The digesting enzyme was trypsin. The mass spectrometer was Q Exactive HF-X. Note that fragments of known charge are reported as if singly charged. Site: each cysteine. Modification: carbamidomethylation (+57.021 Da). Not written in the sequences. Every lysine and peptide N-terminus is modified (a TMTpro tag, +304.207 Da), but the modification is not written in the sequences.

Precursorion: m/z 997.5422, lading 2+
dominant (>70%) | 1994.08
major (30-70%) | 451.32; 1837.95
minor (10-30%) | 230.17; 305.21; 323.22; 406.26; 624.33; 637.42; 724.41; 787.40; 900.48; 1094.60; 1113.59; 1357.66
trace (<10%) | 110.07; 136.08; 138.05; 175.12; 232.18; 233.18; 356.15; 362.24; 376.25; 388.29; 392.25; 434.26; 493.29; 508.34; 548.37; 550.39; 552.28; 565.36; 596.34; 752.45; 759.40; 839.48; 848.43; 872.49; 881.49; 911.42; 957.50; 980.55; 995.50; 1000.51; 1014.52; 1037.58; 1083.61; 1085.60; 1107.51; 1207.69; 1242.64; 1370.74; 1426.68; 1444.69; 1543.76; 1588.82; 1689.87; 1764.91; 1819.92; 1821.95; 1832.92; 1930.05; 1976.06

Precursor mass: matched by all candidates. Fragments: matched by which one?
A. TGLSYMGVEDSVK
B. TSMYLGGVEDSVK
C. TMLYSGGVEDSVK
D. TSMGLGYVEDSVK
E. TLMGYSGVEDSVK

B: TSMYLGGVEDSVK. b and y ions matched to peaks: 16 for A, 23 for B, 18 for C, 17 for D and 16 for E.

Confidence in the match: high, 99%
Ion assignments:
136.08 → imm(Y)
305.21 → tag ion
406.26 → b1
451.32 → y1
493.29 → b2
550.39 → y2
596.34 → a3
624.33 → b3
637.42 → y3
752.45 → y4
759.40 → a4
787.40 → b4
872.49 → a5
881.49 → y5
900.48 → b5
957.50 → b6
980.55 → y6
1014.52 → b7
1037.58 → y7
1085.60 → a8
1094.60 → y8
1113.59 → b8
1207.69 → y9
1242.64 → b9
1357.66 → b10
1370.74 → y10
1426.68 → b11-H2O
1444.69 → b11
1543.76 → b12
1588.82 → y12
1994.08 → parent